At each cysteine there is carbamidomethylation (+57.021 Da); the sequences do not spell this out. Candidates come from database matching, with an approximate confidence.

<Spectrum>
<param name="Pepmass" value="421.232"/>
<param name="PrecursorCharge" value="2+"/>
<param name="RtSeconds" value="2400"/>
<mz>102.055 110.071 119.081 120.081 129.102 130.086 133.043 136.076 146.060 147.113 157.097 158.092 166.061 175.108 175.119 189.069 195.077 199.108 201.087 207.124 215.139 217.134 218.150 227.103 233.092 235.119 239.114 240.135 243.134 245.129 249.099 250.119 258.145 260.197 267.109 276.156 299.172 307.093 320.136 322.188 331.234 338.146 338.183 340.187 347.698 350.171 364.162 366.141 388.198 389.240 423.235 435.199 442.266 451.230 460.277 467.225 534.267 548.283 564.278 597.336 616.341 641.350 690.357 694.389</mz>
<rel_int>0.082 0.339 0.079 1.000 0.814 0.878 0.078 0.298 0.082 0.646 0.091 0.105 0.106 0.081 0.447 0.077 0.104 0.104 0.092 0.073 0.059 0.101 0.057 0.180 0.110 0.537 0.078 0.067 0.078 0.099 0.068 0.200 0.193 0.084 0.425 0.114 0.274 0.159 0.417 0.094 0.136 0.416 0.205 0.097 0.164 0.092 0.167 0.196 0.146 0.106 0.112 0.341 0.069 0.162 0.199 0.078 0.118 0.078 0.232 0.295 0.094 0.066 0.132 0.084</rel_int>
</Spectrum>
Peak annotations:
102.055 imm(E)
110.071 imm(H)
120.081 imm(F)
129.102 y1-H2O
130.086 y1-NH3
147.113 y1
217.134 a2
245.129 b2
260.197 y2
299.172 y5^2+
320.136 HEA-H2O internal
331.234 y3
338.146 HEA internal
347.698 y6^2+
364.162 PHE internal
435.199 PHEA internal
442.266 y4-H2O
451.230 HEAI internal
460.277 y4
548.283 PHEAI internal
597.336 y5
694.389 y6
Peptide: FPHEAIK (prob. 99%)
Modified residues: none; Molecular formula: C40H60N10O10; Monoisotopic mass: 840.4494 Da; Cleavages seen: 6 of 6; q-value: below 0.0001; From protein: Rubredoxin (bcd, D5RDA0); Taxon: Fusobacterium nucleatum; Precursor neutral mass: 840.449 Da

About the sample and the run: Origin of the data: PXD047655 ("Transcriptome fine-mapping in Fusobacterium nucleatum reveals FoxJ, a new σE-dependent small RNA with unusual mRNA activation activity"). Organism(s): Fusobacterium nucleatum subsp. nucleatum ATCC 23726. The protease here was trypsin. Fragmentation was carried out by HCD, with Orbitrap Fusion as the instrument.